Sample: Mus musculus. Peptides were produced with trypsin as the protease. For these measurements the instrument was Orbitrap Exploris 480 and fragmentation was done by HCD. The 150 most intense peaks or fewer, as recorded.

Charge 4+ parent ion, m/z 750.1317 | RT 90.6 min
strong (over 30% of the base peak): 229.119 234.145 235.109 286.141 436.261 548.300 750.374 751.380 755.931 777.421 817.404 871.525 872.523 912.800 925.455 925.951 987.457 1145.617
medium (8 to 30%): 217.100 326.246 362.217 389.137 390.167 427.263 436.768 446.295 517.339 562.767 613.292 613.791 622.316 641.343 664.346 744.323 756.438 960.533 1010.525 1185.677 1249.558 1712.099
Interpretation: FDPYEHEALFHTPVEGKEPGTVALVSK, probability 0.90
Modified residues: none
Precursor mass error: +1.9 ppm
Matched intensity: 42%
From protein: GrpE protein homolog 1, mitochondrial (Grpel1, Q99LP6)
Residues: 170-196
Precursor neutral mass: 2996.498 Da
Order taken from the database: F1-F10, H11-T12, P13-E15, G16-E18, P19-V22, L24-V25, S26-K27
Marked peaks: [(871.53, "y9"), (286.14, "int. VEG"), (755.93, "y15^2+"), (234.15, "y2"), (872.52, "y9 M+1"), (436.26, "y9^2+"), (235.11, "a2"), (1249.56, "b10"), (756.44, "y15^2+ M+1"), (446.30, "y4"), (390.17, "int. PYE"), (744.32, "b12^2+"), (1185.68, "y12"), (517.34, "y5"), (427.26, "y9-H2O^2+")]